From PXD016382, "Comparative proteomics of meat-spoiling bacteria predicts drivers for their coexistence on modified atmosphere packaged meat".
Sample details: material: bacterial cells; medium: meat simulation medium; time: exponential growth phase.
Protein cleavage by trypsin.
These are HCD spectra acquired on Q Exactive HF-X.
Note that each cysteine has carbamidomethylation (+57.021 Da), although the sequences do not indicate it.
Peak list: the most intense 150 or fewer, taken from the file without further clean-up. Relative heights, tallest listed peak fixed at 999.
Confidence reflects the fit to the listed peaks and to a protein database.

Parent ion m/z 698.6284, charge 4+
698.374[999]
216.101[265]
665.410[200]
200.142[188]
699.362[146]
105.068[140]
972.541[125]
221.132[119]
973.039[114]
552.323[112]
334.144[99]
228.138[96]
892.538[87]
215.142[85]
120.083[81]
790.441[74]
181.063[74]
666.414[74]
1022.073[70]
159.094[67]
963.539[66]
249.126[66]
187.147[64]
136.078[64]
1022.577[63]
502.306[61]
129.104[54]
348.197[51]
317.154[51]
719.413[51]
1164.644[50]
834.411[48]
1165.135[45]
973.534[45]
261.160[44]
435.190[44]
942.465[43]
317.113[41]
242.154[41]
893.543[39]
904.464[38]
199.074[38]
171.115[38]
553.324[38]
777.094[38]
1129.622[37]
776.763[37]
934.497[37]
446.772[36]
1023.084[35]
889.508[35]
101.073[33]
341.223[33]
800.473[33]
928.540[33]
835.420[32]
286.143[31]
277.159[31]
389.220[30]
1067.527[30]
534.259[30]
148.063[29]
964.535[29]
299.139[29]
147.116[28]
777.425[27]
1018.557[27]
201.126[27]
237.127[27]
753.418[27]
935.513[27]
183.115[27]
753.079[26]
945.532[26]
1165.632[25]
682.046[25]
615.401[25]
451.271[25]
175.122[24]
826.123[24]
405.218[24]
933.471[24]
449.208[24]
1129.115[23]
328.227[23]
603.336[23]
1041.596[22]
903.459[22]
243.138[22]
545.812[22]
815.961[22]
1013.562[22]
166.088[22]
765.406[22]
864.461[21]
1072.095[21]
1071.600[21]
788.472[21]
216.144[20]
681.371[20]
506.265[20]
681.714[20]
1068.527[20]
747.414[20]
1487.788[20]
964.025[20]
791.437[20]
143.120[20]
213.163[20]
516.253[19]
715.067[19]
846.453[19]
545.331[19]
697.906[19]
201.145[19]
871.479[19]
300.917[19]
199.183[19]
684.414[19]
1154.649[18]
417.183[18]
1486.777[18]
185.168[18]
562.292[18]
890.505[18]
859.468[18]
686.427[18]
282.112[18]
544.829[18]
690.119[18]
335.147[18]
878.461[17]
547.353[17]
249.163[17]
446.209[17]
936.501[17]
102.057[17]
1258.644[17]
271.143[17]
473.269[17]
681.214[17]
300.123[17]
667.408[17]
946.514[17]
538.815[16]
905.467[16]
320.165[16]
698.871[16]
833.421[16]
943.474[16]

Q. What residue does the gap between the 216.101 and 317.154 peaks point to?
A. Gap of 101.053 observed, consistent with residue mass 101.048 for threonine (T).

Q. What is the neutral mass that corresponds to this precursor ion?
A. M = (m/z − 1.00728) × 4 = 2790.484 Da.

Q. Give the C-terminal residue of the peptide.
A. Lysine, symbol K.

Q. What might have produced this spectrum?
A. SQTFADVVGQQHITHTLQNAILQNK - 99%

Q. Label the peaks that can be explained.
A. y1+ at 147.116, y2+ at 261.160, y3+ at 389.220, y4+ at 502.306, y5+ at 615.401, y6+ at 686.427, y7+ at 800.473, y8+ at 928.540, y9+ at 1041.596, y14++ at 815.961, y17++ at 972.541, y18++ at 1022.073, y18+++ at 681.714, y19++ at 1071.600, y20++ at 1129.115, y20+++ at 753.079, y21++ at 1164.644, y21+++ at 776.763, y23+++ at 859.468, b2+ at 216.101, b3+ at 317.154, y1-H2O+ at 129.104, y4-NH3++ at 243.138, y15-NH3++ at 871.479, y16-NH3++ at 935.513, y17-H2O++ at 963.539, y17-NH3++ at 964.025, y18-NH3++ at 1013.562, b2-NH3+ at 199.074, b3-H2O+ at 299.139, b3-NH3+ at 300.123, b4-H2O+ at 446.209, internal ADV at 286.143, internal TFA at 320.165, internal FAD at 334.144, internal TFAD at 435.190, imm. Q at 101.073, imm. F at 120.083, internal FAD isotope at 335.147, y18+++ isotope at 682.046, y20+++ isotope at 753.418, y21+++ isotope at 777.094, y21+++ 2nd isotope at 777.425, y17-NH3++ isotope at 964.535, y17++ isotope at 973.039, y17++ 2nd isotope at 973.534, y18++ isotope at 1022.577, y18++ 2nd isotope at 1023.084, y19++ isotope at 1072.095, y20++ isotope at 1129.622
Another precursor seems to contribute: VLGHEGIGTVIEVADGVTSLK, 3+, precursor 698.73. Ions: b2+ at 213.163, y5+ at 547.353, y8+ at 790.441, y9+ at 889.508, y10+ at 1018.557